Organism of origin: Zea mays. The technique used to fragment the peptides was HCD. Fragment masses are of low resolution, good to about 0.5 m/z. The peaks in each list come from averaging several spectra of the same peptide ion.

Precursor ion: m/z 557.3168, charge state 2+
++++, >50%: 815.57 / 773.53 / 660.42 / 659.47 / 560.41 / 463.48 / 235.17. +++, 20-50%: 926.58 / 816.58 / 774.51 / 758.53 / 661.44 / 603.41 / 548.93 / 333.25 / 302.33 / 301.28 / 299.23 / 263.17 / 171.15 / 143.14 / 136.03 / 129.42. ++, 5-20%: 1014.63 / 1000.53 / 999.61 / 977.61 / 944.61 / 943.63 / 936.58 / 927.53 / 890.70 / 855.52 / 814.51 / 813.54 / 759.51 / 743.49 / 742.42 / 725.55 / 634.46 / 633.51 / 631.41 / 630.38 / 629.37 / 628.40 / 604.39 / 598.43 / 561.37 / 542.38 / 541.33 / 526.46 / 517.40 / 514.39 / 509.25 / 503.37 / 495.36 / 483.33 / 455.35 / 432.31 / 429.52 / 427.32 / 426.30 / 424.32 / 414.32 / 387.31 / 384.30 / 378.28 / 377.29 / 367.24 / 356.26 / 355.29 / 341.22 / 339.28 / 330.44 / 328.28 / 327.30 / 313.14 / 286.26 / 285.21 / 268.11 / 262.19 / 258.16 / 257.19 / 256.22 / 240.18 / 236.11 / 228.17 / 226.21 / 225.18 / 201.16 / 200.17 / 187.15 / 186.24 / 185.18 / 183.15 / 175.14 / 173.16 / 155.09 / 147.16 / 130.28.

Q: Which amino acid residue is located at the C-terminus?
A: K, that is, lysine.

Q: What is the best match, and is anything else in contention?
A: {"VAQGVVGAVADK": "99%"}

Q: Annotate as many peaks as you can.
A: a2 (143.14) | y1 (147.16) | b2 (171.15) | y2 (262.19) | b3 (299.23) | y7^2 (330.44) | y3 (333.25) | b4-NH3 (339.28) | b4 (356.26) | y4-H2O (414.32) | a5 (427.32) | y4 (432.31) | b5 (455.35) | y5 (503.37) | a6 (526.46) | y6 (560.41) | y6 isotope (561.37) | y7 (659.47) | y8 (758.53) | y8 isotope (759.51) | y9 (815.57) | y9 isotope (816.58) | y10-NH3 (926.58) | y10-NH3 isotope (927.53) | y10 (943.63) | y10 isotope (944.61) | y11 (1014.63)

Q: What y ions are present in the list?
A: y1, y2, y3, y4, y5, y6, y7, y8, y9, y10 and y11.

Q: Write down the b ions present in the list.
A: b2, b3, b4 and b5.